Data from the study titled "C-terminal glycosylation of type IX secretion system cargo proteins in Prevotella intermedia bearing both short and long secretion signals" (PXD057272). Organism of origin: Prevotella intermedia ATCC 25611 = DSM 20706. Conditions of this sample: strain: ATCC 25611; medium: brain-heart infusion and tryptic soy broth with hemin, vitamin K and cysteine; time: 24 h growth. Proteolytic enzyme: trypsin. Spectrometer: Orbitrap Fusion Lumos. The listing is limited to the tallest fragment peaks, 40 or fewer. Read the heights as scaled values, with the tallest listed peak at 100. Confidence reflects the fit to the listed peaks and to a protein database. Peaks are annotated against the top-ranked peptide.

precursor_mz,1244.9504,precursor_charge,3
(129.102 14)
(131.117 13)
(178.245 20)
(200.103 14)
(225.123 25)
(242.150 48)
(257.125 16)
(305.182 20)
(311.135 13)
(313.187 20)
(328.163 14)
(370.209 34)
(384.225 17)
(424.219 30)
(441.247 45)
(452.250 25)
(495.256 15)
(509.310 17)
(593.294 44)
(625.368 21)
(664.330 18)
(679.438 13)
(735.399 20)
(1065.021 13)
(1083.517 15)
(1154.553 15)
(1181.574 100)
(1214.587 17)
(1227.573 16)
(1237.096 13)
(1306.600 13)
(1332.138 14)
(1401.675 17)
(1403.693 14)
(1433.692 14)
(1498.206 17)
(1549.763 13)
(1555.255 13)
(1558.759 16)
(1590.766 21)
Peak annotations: 129.102 y1-H2O+ | 225.123 b2-NH3+ | 242.150 b2+ | 305.182 y3+ | 313.187 int. QAL | 328.163 int. QQA | 370.209 b3+ | 384.225 int. QALA | 424.219 b4-NH3+ | 441.247 b4+ | 452.250 y4+ | 625.368 b6+ | 1083.517 y10+ | 1433.692 y27++ | 1498.206 y28++
Rank 1: LQQALALEFGVQQDKVTGAHTYGGHGEQM[Oxidation]AVFASK
Match probability: 0.90
Modified residues: oxidation on M29
Elemental formula: C164H254N46O52S
Cleavages seen: 9 of 34
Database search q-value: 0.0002
Neutral mass: 3731.829 Da